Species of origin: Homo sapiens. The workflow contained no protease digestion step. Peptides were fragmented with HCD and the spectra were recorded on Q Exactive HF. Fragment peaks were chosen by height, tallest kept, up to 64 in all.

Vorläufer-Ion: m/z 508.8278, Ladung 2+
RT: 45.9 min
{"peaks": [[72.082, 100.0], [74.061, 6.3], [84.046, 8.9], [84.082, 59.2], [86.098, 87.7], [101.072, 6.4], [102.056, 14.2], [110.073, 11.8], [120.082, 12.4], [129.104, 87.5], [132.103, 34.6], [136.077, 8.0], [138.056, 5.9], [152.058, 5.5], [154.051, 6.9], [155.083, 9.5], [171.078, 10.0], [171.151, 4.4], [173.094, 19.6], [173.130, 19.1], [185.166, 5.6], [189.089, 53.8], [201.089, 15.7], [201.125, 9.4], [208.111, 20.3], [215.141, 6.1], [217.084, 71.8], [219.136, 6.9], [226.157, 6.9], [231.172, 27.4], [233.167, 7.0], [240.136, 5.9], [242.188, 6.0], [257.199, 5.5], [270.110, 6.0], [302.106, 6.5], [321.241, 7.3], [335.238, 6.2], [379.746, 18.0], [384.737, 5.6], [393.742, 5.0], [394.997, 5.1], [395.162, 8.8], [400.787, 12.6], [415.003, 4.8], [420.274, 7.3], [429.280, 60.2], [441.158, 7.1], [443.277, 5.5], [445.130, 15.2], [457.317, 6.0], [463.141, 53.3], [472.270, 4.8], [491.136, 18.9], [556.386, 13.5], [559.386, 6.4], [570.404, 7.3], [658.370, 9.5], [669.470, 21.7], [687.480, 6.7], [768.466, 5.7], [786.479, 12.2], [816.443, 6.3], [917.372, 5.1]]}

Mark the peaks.
y1 132.103 | y2 231.172 | y5 559.386 | y6 687.480 | y7++ 400.787 | b2 217.084 | b7 786.479 | b7++ 393.742 | b8++ 443.277 | y6-H2O 669.470 | y6-H2O++ 335.238 | b7-H2O 768.466 | b7-H2O++ 384.737 | a2 189.089 | int. TV-CO 173.130 | int. TV 201.125 | int. IK 242.188 | int. KK 257.199 | int. KKTV 457.317 | Imm-V 72.082 | Imm-T 74.061 | Imm-E-H2O 84.046 | Imm-K-NH3 84.082 | Imm-L/I 86.098 | Imm-E 102.056

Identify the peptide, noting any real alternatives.
SEIKKTVVL
Certainty: very high

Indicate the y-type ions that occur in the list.
y1, y2, y5, y6 and y7.